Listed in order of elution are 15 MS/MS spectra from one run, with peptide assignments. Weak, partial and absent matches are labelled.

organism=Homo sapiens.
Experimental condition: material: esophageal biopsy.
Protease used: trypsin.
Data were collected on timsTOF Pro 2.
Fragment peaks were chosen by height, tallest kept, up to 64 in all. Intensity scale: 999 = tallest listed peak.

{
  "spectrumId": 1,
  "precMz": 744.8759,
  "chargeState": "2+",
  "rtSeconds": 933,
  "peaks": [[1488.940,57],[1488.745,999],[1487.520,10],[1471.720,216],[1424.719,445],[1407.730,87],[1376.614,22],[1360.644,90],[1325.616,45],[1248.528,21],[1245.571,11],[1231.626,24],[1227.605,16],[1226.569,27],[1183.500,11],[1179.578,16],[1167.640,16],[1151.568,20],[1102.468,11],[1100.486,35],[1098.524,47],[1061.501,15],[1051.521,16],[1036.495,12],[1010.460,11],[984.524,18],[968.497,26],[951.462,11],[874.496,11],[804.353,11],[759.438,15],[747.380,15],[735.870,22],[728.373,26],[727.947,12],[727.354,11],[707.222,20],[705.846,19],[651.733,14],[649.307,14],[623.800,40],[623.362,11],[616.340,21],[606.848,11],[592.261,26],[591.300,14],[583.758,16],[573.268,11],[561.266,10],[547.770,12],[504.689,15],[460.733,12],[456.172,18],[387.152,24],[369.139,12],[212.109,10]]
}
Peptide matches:
#1 QEESQRPIQM(ox)VK - 90%
Formula: C61H105N19O22S
Explained intensity: 44%
Bonds covered: 3 of 11
Residues whose order the peaks leave open: Q1-E2, S4-I8, Q9-K12
Fragment ions:
369.139,b3-H2O
387.152,b3
456.172,b4-H2O
735.870,precursor-H2O 2+
951.462,b8-NH3
968.497,b8
1179.578,b10-CH4SO
1226.569,b10-NH3
1231.626,y10
1325.616,b11-NH3
1488.745,precursor

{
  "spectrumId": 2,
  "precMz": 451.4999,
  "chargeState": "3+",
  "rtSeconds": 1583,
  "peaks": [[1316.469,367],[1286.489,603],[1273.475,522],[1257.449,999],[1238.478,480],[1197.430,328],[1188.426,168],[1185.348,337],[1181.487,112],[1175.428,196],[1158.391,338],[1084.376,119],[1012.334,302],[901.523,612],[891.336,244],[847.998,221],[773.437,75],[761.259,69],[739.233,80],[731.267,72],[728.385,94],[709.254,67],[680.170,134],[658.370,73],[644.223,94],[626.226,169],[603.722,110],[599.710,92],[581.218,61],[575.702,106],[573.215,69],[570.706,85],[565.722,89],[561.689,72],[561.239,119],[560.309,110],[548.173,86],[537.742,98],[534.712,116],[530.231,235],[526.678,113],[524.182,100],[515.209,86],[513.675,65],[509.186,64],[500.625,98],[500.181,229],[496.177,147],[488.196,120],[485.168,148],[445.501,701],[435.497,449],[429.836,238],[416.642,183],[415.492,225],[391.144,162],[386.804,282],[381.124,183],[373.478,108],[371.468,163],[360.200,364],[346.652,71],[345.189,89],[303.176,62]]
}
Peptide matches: unknown

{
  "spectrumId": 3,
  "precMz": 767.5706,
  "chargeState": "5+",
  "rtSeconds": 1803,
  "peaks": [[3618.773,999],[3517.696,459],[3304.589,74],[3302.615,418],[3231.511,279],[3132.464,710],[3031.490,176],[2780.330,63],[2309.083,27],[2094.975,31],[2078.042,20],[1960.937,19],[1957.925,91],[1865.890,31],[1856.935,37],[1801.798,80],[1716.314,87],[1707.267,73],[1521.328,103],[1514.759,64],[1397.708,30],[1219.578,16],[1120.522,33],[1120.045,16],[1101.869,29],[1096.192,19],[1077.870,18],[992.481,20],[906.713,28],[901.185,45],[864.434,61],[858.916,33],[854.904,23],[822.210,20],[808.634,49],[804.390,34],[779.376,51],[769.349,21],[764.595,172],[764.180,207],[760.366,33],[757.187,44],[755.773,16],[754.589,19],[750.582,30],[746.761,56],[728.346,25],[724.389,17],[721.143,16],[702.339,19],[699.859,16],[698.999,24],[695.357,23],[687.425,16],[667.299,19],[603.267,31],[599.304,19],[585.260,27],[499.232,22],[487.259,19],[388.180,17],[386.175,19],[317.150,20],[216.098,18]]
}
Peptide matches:
#1 SQTSQAVTGGHTQIQAGSHTETVEQDRSQTVSHGGAR - 90%
Formula: C153H249N55O61
Explained intensity: 66%
Bonds covered: 13 of 36
Residues whose order the peaks leave open: S1-Q2, S4-Q5, G9-H11, T12-I14, Q15-A16, G17-S18, T20-E21, T22-E24, Q25-R37
Fragment ions:
216.098,b2
317.150,b3
585.260,b6-H2O
603.267,b6
698.999,y19 3+
699.859,y13 2+
702.339,b7
864.434,y16 2+
1077.870,y31 3+
1120.045,y21 2+
1219.578,y23 2+
1957.925,y18
1960.937,b20-NH3
2094.975,y19
2780.330,y26
3031.490,y29
3132.464,y30
3231.511,y31
3302.615,y32
3517.696,y34
3618.773,y35

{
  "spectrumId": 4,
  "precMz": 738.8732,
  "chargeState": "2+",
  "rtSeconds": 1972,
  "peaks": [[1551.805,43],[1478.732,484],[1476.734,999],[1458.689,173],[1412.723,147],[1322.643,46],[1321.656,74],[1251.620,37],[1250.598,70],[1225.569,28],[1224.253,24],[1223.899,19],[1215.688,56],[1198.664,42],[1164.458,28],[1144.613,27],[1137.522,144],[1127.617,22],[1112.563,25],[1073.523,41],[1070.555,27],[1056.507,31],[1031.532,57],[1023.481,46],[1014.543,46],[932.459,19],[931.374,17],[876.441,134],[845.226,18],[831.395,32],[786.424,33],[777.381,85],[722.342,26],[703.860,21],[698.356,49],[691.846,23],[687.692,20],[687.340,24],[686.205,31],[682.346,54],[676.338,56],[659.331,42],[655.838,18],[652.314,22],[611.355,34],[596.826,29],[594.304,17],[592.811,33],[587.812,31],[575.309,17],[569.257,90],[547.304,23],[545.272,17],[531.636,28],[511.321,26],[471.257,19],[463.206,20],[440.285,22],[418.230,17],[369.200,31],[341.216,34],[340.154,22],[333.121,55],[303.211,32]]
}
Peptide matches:
#1 NM(ox)AIQQELEKEK - 60%
Fragment ions:
333.121,b3
1031.532,y8
1144.613,y9
1476.734,precursor
Another precursor seems to contribute: GVAINM(ox)VTEEDKR/2 at m/z 739.37, with b4 341.216, y7 876.441, y8 1023.481, y9 1137.522, y10 1250.598

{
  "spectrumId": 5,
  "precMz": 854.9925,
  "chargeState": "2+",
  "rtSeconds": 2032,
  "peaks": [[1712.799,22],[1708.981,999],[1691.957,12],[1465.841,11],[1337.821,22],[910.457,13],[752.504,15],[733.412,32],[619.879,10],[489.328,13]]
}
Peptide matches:
#1 LEEVKDKDGKPLLPK - 90%
Formula: C77H133N19O24
Explained intensity: 95%
Bonds covered: 4 of 14
Residues whose order the peaks leave open: L1-E3, K5-D8, G9-L13, P14-K15
Fragment ions:
619.879,y11 2+
733.412,b13 2+
752.504,y7
1337.821,y12
1465.841,b13
1708.981,precursor

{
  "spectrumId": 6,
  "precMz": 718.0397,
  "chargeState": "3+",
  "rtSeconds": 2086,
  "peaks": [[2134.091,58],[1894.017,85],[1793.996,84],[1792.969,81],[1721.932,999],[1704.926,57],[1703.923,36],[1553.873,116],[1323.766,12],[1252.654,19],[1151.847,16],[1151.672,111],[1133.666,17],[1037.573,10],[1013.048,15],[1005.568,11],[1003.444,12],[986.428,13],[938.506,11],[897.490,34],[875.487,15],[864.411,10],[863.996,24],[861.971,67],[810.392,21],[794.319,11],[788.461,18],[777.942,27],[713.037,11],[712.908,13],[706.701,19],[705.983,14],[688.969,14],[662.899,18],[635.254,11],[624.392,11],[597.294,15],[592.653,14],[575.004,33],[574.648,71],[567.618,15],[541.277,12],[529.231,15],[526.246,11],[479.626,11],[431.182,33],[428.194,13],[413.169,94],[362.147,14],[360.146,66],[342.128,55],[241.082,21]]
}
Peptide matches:
#1 (ac)-SETAPAETATPAPVEKSPAKK - 90%
Formula: C93H154N24O34
Explained intensity: 70%
Bonds covered: 7 of 20
Residues whose order the peaks leave open: S1-E2, P5-A6, A9-T10, P11-K21
Fragment ions:
241.082,b2-H2O
342.128,b3-H2O
360.146,b3
413.169,b4-H2O
431.182,b4
712.908,y14 2+
938.506,y19-H2O 2+
1133.666,y11-H2O
1151.672,y11
1323.766,y13
1553.873,y15
1703.923,y17-H2O
1704.926,y17-NH3
1721.932,y17
1792.969,y18
1894.017,y19

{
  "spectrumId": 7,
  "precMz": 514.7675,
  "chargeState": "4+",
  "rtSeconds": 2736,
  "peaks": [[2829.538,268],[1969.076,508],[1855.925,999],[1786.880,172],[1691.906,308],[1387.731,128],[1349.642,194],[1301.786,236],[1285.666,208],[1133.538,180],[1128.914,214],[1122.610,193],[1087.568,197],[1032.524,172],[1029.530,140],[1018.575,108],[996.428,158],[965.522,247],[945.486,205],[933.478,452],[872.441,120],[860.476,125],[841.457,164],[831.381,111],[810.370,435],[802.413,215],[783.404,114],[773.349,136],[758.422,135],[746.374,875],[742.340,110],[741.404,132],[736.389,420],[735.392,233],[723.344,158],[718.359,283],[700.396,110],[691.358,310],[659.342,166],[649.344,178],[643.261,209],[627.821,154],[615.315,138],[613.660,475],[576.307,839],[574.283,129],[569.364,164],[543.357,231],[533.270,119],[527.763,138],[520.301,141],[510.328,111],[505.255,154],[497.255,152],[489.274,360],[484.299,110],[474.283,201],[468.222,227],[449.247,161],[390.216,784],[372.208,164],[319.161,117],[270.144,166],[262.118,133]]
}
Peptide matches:
#1 SLYNLRGNKSISM(ox)SVAGSR - 90%
Formula: C85H146N28O29S
Explained intensity: 27%
Bonds covered: 5 of 18
Residues whose order the peaks leave open: S1-L2, Y3-I11, V15-R19
Fragment ions:
489.274,y5
574.283,b5-NH3
576.307,y6
659.342,y7-CH4SO
723.344,y7
746.374,y8-CH4SO
810.370,y8
1029.530,b9-NH3
1855.925,y17

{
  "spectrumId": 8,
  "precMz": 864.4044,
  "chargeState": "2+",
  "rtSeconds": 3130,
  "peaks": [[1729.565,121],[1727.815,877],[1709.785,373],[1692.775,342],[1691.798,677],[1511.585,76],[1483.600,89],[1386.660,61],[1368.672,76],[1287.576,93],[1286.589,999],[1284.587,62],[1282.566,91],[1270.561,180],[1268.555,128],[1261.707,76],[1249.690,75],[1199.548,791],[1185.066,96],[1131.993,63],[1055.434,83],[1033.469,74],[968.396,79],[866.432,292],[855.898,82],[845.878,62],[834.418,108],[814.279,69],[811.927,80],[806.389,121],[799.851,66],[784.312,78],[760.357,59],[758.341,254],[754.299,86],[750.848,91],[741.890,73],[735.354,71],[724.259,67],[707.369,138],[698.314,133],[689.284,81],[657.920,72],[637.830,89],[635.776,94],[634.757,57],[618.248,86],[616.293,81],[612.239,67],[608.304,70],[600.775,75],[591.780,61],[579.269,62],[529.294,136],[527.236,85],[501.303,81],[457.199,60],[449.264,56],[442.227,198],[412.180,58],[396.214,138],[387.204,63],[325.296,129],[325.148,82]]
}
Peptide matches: not identified

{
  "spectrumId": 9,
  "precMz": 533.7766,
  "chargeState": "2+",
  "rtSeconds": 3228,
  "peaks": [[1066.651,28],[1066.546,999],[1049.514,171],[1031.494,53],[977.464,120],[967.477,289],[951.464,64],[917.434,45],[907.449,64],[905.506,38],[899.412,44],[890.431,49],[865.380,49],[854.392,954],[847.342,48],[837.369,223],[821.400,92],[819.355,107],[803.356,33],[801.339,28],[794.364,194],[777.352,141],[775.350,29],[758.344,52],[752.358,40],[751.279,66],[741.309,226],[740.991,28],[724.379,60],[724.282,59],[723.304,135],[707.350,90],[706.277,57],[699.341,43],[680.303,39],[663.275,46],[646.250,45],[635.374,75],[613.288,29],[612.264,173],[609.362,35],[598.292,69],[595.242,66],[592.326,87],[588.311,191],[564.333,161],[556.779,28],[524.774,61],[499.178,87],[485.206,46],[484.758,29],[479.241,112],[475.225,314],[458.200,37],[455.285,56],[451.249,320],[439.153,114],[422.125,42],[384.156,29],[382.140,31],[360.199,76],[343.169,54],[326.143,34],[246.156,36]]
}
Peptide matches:
#1 VLM(ox)SM(ox)QGLR - 70%
Fragment ions:
360.199,b3
475.225,y8-H2O 2+
524.774,precursor-H2O 2+
707.350,y6
837.369,y7-NH3
854.392,y7
967.477,y8

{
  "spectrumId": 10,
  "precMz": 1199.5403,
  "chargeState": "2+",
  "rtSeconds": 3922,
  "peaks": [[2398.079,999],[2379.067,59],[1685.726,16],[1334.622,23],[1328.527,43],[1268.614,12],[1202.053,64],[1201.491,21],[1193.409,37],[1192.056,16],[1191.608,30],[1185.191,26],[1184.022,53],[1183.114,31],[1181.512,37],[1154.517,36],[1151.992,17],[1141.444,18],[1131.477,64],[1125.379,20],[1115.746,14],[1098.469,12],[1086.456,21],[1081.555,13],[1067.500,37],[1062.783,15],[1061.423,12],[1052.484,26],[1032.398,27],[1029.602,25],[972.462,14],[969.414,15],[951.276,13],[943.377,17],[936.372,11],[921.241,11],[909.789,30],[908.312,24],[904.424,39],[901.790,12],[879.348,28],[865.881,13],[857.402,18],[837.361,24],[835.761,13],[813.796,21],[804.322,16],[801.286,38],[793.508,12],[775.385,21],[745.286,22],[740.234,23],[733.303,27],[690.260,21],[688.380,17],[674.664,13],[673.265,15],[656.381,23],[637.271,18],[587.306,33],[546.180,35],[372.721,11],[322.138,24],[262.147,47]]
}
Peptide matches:
#1 NSVDEQEETVISYESTPEVSR - 90%
Formula: C99H156N26O43
Explained intensity: 9%
Bonds covered: 7 of 20
Residues whose order the peaks leave open: N1-Q6, E7-T9, V10-I11, S12-Y13, S15-T16, P17-V19, S20-R21
Fragment ions:
262.147,y2
587.306,y5
673.265,b6
775.385,y7
904.424,y8
1032.398,b9
1154.517,y10

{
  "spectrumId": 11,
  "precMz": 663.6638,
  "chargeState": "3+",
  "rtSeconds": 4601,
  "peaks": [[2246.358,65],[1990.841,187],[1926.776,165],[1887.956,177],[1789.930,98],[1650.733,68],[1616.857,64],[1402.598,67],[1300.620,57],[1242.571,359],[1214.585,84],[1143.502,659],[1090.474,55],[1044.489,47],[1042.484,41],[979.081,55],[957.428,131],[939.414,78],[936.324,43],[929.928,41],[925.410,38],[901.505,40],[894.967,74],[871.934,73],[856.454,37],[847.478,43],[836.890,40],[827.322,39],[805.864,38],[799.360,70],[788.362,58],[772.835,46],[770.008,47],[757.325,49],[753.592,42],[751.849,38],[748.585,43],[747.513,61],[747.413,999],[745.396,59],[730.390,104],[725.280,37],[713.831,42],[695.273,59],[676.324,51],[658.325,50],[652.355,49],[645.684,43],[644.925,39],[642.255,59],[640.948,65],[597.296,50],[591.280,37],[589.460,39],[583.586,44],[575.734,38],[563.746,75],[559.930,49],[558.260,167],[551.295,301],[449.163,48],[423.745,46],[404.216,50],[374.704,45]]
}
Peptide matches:
#1 AEGPSREETWVPVFTQR - 90%
Formula: C88H133N25O28
Explained intensity: 48%
Bonds covered: 5 of 16
Residues whose order the peaks leave open: A1-E2, G3-T9, P12-V13, F14-R17
Fragment ions:
423.745,y7 2+
551.295,y4
563.746,b10-NH3 2+
730.390,y6-NH3
747.413,y6
894.967,y15 2+
939.414,b9-H2O
957.428,b9
1143.502,b10
1214.585,a11
1242.571,b11

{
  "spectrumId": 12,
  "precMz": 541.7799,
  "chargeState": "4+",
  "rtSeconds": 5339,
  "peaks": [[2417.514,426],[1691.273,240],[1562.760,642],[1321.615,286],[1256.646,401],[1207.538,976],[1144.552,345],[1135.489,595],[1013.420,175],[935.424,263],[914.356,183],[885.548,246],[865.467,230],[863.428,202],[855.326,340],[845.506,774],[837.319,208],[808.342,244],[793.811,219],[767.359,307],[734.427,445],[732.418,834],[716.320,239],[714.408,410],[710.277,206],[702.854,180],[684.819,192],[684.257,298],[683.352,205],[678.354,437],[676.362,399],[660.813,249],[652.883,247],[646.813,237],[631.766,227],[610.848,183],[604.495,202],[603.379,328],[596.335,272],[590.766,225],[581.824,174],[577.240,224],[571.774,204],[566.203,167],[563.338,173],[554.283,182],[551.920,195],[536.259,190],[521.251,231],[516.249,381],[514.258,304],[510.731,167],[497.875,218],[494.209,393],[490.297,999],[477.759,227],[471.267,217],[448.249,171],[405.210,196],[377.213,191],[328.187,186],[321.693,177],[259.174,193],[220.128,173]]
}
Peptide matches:
#1 KSM(ox)KGAGTNEDALIEILTTR - 90%
Formula: C90H158N26O33S
Explained intensity: 26%
Bonds covered: 7 of 19
Residues whose order the peaks leave open: K1-E10, A12-L13, T18-R20
Fragment ions:
377.213,y3
490.297,y4
510.731,b10 2+
521.251,b15 3+
603.379,y5
714.408,y6-H2O
732.418,y6
845.506,y7
1135.489,b11
1256.646,y11-NH3

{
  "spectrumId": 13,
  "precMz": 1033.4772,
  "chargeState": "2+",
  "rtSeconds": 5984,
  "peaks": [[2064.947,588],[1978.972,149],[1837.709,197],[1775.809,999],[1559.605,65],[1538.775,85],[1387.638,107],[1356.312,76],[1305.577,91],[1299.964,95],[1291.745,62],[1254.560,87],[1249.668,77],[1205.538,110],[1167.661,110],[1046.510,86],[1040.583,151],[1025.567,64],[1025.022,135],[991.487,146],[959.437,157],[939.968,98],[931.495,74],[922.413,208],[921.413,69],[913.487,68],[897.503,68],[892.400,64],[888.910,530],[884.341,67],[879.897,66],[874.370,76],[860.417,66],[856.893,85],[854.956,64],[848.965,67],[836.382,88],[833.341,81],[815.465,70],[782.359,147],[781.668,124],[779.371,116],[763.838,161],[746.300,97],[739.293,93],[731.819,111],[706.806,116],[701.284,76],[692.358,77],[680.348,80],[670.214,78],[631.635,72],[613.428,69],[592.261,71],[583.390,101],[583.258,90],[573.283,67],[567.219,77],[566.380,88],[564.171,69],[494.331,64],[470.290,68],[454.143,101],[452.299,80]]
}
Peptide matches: no peptide assigned

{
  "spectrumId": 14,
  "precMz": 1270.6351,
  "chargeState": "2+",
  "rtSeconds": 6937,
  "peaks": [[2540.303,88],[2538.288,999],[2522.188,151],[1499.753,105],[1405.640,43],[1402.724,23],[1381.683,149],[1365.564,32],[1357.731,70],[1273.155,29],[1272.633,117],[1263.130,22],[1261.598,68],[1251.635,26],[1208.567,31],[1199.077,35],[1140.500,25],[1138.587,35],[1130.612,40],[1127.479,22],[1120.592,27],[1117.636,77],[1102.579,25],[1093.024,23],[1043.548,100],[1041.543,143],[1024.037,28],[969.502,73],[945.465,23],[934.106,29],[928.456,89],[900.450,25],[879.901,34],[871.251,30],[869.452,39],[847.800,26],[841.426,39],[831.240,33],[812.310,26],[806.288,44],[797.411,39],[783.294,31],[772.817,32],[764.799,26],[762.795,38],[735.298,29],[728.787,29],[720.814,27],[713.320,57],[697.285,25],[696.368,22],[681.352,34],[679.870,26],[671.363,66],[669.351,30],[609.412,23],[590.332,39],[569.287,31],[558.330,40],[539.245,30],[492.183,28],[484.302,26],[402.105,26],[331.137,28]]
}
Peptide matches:
#1 LSVLEEEQLPPGFPSIDM(ox)GPQLK - 60%
Fragment ions:
671.363,b6
900.450,y8-NH3
928.456,b8
1041.543,b9
1120.592,b10-H2O
1138.587,b10
1402.724,y13
1499.753,y14
2540.303,precursor

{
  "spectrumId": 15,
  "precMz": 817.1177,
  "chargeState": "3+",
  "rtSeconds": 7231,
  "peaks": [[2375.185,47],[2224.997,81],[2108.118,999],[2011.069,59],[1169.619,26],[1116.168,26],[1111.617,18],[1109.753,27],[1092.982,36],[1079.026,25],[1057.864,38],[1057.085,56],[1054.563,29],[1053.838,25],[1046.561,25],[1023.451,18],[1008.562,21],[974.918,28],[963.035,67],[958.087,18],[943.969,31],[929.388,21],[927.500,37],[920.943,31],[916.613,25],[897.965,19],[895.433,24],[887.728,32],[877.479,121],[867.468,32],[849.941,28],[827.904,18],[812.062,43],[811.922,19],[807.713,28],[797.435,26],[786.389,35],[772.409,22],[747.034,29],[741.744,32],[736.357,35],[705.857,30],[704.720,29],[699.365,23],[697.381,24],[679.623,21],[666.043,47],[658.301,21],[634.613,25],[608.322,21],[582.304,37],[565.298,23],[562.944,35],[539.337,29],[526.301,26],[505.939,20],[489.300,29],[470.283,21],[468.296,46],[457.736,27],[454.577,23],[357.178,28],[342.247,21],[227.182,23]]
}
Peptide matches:
#1 LDIPSAVPLTAEEPSFLQPLRR - 60%
Fragment ions:
772.409,y13 2+
877.479,y15 2+
1054.563,y19 2+
2011.069,y18
2108.118,y19